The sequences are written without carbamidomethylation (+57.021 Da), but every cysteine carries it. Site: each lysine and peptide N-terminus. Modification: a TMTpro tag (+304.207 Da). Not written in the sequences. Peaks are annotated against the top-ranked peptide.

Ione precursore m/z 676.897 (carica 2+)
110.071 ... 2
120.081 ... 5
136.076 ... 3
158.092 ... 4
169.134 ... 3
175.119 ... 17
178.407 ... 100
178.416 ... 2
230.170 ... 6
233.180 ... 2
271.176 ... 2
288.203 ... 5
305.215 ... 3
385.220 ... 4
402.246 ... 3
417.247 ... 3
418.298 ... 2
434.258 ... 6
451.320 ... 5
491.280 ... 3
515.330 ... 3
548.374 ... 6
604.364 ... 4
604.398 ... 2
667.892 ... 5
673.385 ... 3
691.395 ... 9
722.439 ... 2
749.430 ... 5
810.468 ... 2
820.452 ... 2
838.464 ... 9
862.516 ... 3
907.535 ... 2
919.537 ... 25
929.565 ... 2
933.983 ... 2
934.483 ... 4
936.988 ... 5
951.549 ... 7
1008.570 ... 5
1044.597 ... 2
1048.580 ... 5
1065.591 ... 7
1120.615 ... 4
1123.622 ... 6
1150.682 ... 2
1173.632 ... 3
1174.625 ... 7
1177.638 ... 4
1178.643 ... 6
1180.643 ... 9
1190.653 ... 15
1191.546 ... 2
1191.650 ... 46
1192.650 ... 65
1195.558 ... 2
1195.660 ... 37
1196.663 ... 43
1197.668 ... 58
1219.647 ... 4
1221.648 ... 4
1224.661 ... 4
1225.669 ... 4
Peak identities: 175.119 (y1 +R); 288.203 (y2 +L); 402.246 (y4 +GG); 515.330 (y5 +L); 749.430 (y7 +SF); 862.516 (y8 +L); 919.537 (y9 +G); 434.258 (b1 +E); 491.280 (b2 +G); 604.364 (b3 +L); 691.395 (b4 +S); 838.464 (b5 +F); 951.549 (b6 +L); 1008.570 (b7 +G); 1065.591 (b8 +G); 158.092 (y1-NH3); 271.176 (y2-NH3); 385.220 (y4-NH3); 673.385 (b4-H2O); 820.452 (b5-H2O); 810.468 (a5); 667.892 (p-H2O(2+)); 120.081 (imm F); 305.215 (tag ion)
Sequence: EGLSFLGGLR [near certain]
PTMs: only the fixed ones
Chemical formula: C55[13C]7H102N14[15N]2O17
Intensity explained: 23%
Cleavages seen: 9 of 9
Source protein: Rab11 family-interacting protein 1 (RAB11FIP1, Q6WKZ4)
Protein positions: 297-306
Measured neutral mass: 1351.779 Da
Residues the ladder does not order: none

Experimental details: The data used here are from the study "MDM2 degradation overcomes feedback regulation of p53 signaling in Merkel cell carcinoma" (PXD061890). Sample species: Homo sapiens. Digestion protease: trypsin. Acquired on Orbitrap Fusion Lumos with HCD.